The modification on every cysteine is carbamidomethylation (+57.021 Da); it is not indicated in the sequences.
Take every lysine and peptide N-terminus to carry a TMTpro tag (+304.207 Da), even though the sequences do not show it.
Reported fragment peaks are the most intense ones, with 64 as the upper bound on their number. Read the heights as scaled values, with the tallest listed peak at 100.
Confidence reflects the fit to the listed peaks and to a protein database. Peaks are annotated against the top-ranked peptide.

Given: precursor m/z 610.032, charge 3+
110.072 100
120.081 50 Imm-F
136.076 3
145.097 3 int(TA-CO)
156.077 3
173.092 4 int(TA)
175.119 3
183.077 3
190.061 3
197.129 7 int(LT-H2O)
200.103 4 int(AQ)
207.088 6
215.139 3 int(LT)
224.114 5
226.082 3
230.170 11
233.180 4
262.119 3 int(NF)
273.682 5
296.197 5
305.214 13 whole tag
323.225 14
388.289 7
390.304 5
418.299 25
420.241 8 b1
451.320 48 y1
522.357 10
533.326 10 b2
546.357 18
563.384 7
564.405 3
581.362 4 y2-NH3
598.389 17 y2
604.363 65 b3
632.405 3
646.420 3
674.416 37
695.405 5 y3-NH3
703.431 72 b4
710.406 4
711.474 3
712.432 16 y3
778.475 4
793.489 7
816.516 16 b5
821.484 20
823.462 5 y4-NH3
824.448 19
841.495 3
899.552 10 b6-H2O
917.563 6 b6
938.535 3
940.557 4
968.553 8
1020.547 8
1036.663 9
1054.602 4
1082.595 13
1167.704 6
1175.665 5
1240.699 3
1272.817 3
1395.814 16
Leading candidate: DLAVLTAQNFK (0.99)
Modified residues: only the fixed ones
Chemical formula: C71[13C]14H140N16[15N]4O23
Bonds covered: 9 of 10
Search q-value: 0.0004
Protein match: Alanyl-tRNA editing protein Aarsd1 isoform X1 (AARSD1, A0A9F2PME3)
Observed mass: 1827.074 Da

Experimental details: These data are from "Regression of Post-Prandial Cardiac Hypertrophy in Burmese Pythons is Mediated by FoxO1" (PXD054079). Species: Python bivittatus. Sample conditions: material: heart ventricle tissue; mixed: pooled feeding timepoints (TMT multiplex). The digestion used trypsin. Mass spectrometer: Q Exactive HF-X. These are deconvoluted peaks, so an ion of higher charge, the precursor included, can appear at its 1+ m/z.